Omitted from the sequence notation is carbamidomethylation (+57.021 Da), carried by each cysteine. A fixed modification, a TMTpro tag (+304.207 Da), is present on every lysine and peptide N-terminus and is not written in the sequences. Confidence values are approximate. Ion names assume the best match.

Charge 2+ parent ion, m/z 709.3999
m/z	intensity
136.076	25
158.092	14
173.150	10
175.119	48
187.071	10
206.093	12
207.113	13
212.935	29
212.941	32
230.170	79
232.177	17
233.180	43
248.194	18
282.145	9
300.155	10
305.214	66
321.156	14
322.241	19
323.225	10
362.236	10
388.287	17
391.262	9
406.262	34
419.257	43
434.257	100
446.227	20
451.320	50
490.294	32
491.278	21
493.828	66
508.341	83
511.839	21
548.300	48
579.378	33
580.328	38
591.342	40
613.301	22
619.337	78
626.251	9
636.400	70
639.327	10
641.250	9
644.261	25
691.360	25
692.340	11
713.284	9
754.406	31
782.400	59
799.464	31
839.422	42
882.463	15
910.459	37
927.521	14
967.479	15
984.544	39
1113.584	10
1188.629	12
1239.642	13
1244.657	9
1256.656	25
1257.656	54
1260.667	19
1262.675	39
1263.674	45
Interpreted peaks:
434.26  b1+
508.34  y2+
619.34  b4+
636.40  y4+
305.21  cleaved tag
782.40  b5+
451.32  y1+
548.30  b3+
839.42  b6+
591.34  a4+
984.54  y8+
910.46  b7+
406.26  a1+
579.38  y3+
799.46  y5+
754.41  a5+
136.08  immonium Y
491.28  b2+
882.46  a7+
967.48  b8+
927.52  y7+
Peptide candidates:
- EGGAYGAGK 0.99
PTMs: only the fixed ones
Molecular formula: C50[13C]14H102N12[15N]4O19
Calculated monoisotopic mass: 1416.7858 Da
Precursor error: -0.4 ppm
Bonds covered: 8 of 8
Protein match: Synaptogyrin-1 (Syngr1, Q62876)
Protein positions: 2-10
Organism: Rattus norvegicus
Measured neutral mass: 1416.785 Da

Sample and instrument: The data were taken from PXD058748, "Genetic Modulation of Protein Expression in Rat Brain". organism=Rattus norvegicus. Recorded for this sample: material: whole brain. The digesting enzyme was trypsin. Spectra were acquired by HCD fragmentation; the instrument was Orbitrap Fusion.